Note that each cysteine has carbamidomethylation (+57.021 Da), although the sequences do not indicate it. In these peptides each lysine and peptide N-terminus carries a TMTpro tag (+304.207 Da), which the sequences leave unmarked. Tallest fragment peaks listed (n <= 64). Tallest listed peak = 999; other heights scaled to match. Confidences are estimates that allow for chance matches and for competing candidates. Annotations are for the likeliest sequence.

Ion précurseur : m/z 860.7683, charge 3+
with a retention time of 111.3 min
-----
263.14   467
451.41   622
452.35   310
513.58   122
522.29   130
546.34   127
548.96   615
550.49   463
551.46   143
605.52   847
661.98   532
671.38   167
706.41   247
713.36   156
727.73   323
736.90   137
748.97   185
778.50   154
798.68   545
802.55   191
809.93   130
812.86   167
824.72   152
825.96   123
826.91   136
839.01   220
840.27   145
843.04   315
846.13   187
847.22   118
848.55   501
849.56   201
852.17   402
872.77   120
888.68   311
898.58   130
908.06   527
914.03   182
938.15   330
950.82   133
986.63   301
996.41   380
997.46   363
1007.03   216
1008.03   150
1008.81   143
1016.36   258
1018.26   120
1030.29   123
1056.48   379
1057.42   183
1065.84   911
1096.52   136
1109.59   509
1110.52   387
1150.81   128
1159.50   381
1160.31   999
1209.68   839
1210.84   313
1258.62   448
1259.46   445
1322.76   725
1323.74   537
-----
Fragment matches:
263.14  y2
546.34  y5
706.41  y6
888.68  b13++
938.15  b14++
1018.26  b15++
1096.52  b7
1150.81  b18-H2O++
1159.50  b18++
1209.68  b8
1210.84  b8 13C
1258.62  y11
1259.46  y11 13C
1322.76  b9
1323.74  b9 13C
Putative IDs:
1) FSLDEEAILPDQIVCSPVPM(ox) | 90%
Mods: oxidation on M20
Precursor error: +0.3 ppm
Share of listed intensity explained: 27%
Protein match: 5'-3' exoribonuclease 2 (XRN2, Q9H0D6)
Residues: 722-741
Species: Homo sapiens
Precursor neutral mass: 2579.283 Da
Stretches of unproven order: F1-A7, P10-I13, S16-V18, P19-M20

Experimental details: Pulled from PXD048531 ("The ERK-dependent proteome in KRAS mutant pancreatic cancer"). The sample analysed here came from Homo sapiens. Experimental condition: material: cultured cells; health: pancreatic ductal adenocarcinoma (KRAS mutant); extract: total peptides (global proteome); multiplexed conditions: SCH772984 1 uM vs vehicle (DMSO), 1 h and 24 h; fraction: 16. The proteins were cleaved with trypsin. Instrument: Orbitrap Fusion Lumos, CID. Expect fragment mass errors of up to 0.5 m/z.